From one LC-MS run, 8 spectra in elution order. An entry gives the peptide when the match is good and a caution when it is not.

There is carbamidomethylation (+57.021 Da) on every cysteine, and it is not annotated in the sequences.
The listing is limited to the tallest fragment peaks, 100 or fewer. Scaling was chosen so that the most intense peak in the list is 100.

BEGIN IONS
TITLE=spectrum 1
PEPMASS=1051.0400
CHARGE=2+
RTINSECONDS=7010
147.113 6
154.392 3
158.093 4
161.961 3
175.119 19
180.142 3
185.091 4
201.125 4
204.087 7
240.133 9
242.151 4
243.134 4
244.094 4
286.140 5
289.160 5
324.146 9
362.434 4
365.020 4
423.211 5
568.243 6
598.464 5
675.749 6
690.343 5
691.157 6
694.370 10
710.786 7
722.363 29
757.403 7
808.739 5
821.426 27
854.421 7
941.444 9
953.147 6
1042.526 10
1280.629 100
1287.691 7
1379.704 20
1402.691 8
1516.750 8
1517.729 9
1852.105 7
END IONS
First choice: DLGIWHVPNKSPMQHWR
Reliability: strong, 90%
Chemical formula: C96H141N29O23S
Assignments: 1280.63 y10 | 722.36 b6 | 821.43 b7 | 1379.70 y11 | 175.12 y1 | 1042.53 parent-NH3++ | 694.37 a6 | 324.15 internal WH | 941.44 y7 | 1516.75 y12 | 854.42 y6 | 423.21 internal WHV | 690.34 y11++ | 286.14 b3 | 185.09 internal SP | 201.13 a2 | 158.09 y1-NH3

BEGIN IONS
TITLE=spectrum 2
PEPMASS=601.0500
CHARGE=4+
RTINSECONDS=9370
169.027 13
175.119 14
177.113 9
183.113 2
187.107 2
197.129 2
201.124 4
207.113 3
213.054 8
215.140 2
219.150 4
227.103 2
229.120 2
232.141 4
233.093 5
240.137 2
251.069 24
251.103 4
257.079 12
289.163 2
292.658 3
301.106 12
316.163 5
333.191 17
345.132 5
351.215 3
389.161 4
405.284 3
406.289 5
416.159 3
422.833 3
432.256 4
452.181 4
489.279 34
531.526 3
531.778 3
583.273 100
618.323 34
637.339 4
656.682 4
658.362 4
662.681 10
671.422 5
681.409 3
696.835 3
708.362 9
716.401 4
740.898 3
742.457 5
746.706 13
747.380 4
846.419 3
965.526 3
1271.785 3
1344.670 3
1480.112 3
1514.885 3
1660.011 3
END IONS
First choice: YDHQREQELREWIEGVTGR
Reliability: very strong, 99%
Chemical formula: C103H157N33O34 | Taxon: Homo sapiens
Assignments: 618.32 y6 | 489.28 y5 | 333.19 y3 | 175.12 y1 | 746.71 y18+++ | 662.68 y16+++ | 708.36 y17+++ | 316.16 y3-NH3 | 658.36 y11++ | 232.14 y2 | 251.10 a2 | 432.26 y4 | 531.78 y17++++ 13C | 416.16 b3 | 531.53 y17++++

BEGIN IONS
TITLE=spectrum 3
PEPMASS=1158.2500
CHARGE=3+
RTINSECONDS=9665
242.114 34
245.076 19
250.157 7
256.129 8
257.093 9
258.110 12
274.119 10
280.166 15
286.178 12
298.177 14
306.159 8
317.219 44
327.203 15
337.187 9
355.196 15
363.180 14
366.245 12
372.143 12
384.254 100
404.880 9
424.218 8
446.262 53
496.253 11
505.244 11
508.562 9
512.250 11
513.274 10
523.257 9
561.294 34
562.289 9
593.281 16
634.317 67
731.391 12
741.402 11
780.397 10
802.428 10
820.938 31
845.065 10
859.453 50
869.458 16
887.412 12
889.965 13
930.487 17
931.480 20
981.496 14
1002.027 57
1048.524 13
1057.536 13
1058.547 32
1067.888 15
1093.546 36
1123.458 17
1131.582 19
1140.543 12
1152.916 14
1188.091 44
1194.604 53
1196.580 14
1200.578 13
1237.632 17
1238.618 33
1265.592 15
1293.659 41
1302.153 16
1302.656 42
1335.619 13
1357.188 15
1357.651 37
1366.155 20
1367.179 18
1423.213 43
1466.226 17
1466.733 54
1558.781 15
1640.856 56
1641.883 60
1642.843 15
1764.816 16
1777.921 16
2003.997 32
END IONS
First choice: WSGPLSLQEVDEQPQHPLHVTYAGAAVDELGK as its M+1 isotope
Reliability: strong, 90%
Chemical formula: C155H235N41O50 | Taxon: Homo sapiens
Assignments: 1002.03 y19++ | 1640.86 y16 | 1466.73 y27++ 13C | 1194.60 y12 | 446.26 y4 | 859.45 y9 | 317.22 y3 | 1188.09 y22++ | 1302.66 y24++ 13C | 1293.66 y13 | 1357.65 y25-NH3++ | 1093.55 y11 | 561.29 y5 | 242.11 internal SGP | 820.94 y16++ | 1366.16 y25++ | 245.08 internal DE | 1466.23 y27++ | 930.49 y10 | 1237.63 y23++ | 1302.15 y24++ | 1777.92 y17 | 869.46 b8 | 355.20 internal SGPL | 280.17 internal PLS-H2O | 1357.19 y25-H2O++ | 298.18 internal PLS | 363.18 internal PQH | 1057.54 y20-NH3++ | 731.39 y7 | 258.11 internal QE | 741.40 b7 | 274.12 b2 | 802.43 y8 | 523.26 b5-H2O

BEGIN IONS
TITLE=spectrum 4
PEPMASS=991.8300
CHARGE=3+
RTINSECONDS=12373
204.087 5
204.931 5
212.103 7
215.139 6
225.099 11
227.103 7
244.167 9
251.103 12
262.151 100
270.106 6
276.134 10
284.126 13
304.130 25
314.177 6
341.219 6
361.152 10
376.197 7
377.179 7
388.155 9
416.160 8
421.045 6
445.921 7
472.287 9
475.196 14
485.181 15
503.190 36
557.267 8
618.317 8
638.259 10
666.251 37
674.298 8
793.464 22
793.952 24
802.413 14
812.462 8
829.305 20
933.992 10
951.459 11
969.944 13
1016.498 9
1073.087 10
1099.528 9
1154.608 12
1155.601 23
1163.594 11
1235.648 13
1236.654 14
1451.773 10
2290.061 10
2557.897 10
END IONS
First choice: DYSHYYTTIQDLRDKILGATIEN[+0.9840]SR
Reliability: moderate, 80%
Alternatives: DYSHYYTTIQ[+0.9840]DLRDKILGATIENSR (very weak, 5%)
Taxon: Homo sapiens
Assignments for the first candidate: 262.15 y2 | 666.25 b5 | 503.19 b4 | 793.95 y14++ | 829.31 b6 | 485.18 b4-H2O | 475.20 a4 | 1154.61 y20++ | 251.10 a2 | 225.10 internal SH | 638.26 a5 | 1073.09 y19++ | 377.18 y3 | 215.14 internal TI

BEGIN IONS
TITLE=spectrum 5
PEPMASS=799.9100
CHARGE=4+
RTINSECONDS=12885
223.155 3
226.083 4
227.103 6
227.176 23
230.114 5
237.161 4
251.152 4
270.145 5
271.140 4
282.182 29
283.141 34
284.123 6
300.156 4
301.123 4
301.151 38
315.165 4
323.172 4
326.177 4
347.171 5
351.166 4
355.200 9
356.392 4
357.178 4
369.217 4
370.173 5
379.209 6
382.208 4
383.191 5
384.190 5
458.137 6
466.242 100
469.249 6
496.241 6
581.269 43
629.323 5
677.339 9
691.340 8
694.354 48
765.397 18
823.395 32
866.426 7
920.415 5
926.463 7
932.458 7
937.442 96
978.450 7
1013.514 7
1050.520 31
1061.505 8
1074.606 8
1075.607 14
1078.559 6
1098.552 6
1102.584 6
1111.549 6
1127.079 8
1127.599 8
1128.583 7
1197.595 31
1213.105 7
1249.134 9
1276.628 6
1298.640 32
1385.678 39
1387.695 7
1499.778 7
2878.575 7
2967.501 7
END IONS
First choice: LSVNSVTAGDYSRPLHISTFINELDSGFR as its M+1 isotope
Reliability: strong, 90%
Chemical formula: C141H219N39O46 | Taxon: Homo sapiens
Assignments: 466.24 y4 | 937.44 y8 | 694.35 y6 | 581.27 y5 | 1385.68 y12 | 301.15 internal SVN | 283.14 internal SVN-H2O | 1298.64 y11 | 823.40 y7 | 1197.60 y10 | 1050.52 y9 | 282.18 b3-H2O | 926.46 b10-H2O | 379.21 y3 | 230.11 internal TAG | 920.42 y8-NH3 | 251.15 internal LH | 357.18 internal INE | 223.16 internal LH-CO

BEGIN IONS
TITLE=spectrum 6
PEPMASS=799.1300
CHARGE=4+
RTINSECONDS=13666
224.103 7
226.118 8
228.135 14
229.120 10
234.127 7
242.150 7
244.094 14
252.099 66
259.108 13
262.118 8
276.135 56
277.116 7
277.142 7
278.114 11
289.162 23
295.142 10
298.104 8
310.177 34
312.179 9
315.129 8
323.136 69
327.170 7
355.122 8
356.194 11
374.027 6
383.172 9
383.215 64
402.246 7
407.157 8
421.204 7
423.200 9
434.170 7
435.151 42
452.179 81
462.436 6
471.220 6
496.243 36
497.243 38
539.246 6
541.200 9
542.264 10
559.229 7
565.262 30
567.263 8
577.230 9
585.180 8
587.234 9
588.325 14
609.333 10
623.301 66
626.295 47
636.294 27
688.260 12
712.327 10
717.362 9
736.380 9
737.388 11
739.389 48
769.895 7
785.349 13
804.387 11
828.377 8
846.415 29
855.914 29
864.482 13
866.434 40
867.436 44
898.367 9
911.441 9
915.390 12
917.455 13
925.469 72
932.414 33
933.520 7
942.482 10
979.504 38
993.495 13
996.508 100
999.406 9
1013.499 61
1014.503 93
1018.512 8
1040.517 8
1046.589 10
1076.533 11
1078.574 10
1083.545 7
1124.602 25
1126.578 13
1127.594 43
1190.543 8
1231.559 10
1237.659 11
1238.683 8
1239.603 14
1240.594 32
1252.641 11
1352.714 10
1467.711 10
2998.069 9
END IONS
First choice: NLQDAENFFQFQGDADDLKAWLQDAHR as its M+1 isotope
Reliability: strong, 90%
Chemical formula: C141H202N40O46 | Taxon: Homo sapiens
Assignments: 996.51 y8 | 925.47 y7 | 383.22 y3 | 739.39 y6 | 626.30 y5 | 932.41 b8 | 855.91 y15++ | 1124.60 y9 | 228.14 b2 | 244.09 internal GDA | 993.50 y17++ | 785.35 b7 | 915.39 b8-NH3 | 356.19 b3 | 542.26 b5 | 1352.71 y11 | 911.44 y16-NH3++ | 312.18 y2 | 315.13 internal QDA | 769.90 y13++ | 471.22 b4

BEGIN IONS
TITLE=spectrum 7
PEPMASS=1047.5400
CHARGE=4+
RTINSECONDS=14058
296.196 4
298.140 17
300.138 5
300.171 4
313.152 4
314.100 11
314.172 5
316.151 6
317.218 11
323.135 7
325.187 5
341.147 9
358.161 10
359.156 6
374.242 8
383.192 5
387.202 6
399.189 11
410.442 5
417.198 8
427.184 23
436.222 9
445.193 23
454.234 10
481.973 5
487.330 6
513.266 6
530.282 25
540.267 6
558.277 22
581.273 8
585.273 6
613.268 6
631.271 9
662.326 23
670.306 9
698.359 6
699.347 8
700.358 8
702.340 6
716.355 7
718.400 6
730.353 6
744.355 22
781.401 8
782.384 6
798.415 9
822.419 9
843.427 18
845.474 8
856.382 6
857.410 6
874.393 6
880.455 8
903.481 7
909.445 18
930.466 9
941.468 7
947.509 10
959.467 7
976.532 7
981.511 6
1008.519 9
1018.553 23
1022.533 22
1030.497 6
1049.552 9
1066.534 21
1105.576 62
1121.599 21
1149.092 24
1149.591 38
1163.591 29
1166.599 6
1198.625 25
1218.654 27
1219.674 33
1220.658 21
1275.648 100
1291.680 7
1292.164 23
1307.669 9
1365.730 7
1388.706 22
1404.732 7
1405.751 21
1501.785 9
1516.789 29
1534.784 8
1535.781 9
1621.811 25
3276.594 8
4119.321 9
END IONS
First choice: FGTKLGSDIKLEDSLWVSLTDQHVQLPMAMTAENLAVK as its M+1 isotope
Reliability: strong, 85%
Alternatives: FGTKLGSDIKLEDSLWVSLTDQ[+0.9840]HVQLPMAMTAENLAVK (very weak, 5%)
Chemical formula: C186H301N47O58S2 | Taxon: Homo sapiens
Assignments for the first candidate: 1275.65 y12 | 1105.58 y20++ | 1149.59 y21++ 13C | 1516.79 y14 | 1198.63 y22++ | 1149.09 y21++ | 445.19 internal LEDS | 1388.71 y13 | 298.14 internal SDI-H2O | 317.22 y3 | 358.16 internal LED | 845.47 y8 | 417.20 internal SLTD | 976.53 y9 | 1404.73 b13 | 1291.68 y23++ | 387.20 internal SLW | 316.15 internal SDI | 300.14 internal PMA

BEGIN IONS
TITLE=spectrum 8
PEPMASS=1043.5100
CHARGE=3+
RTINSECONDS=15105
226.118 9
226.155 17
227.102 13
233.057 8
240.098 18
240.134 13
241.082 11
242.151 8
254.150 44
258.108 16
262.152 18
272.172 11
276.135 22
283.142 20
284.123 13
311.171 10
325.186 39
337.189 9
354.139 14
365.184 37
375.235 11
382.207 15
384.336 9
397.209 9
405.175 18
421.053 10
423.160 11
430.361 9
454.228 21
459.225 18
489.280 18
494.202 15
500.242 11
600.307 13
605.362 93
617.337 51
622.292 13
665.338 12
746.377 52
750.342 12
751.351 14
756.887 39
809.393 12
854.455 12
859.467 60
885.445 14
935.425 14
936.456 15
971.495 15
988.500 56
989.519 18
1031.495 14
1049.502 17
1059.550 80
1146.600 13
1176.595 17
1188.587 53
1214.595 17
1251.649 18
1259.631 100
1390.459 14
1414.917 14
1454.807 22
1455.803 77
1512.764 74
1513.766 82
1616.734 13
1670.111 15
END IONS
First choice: ANPVFDYQLYFQEPGVAEAELEQNLSR as its M+1 isotope
Reliability: moderate, 80%
Alternatives: ANPVFDYQ[+0.9840]LYFQEPGVAEAELEQNLSR (very weak, 5%)
Taxon: Homo sapiens
Assignments for the first candidate: 1259.63 y11 | 1513.77 y14 13C | 1059.55 y9 | 1512.76 y14 | 859.47 y7 | 988.50 y8 | 1188.59 y10 | 746.38 y6 | 617.34 y5 | 254.15 internal PGV | 325.19 internal PGVA | 756.89 y14++ | 365.18 b4-NH3 | 276.14 internal FQ | 454.23 internal PGVAE | 283.14 b3 | 489.28 y4 | 240.10 internal QE-H2O | 405.18 internal FQE | 459.23 internal PVFD | 262.15 y2 | 258.11 internal QE | 971.50 y8-NH3 | 382.21 b4 | 751.35 internal PVFDYQ 13C | 1031.50 b9-NH3 | 935.43 b8 | 885.45 y16++ | 600.31 y5-NH3 | 622.29 internal PVFDY | 284.12 internal EPG | 227.10 internal EP | 750.34 internal PVFDYQ | 375.24 y3 | 311.17 internal NPV | 242.15 internal QL

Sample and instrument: Organism(s): Homo sapiens. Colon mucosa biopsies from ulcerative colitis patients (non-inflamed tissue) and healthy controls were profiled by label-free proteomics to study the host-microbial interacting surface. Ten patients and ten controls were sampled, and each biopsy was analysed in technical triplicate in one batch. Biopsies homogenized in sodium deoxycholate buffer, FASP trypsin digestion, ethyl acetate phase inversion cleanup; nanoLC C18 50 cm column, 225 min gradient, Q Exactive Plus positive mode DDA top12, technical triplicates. Proteins were proteolysed with trypsin. MS/MS fragmentation: HCD.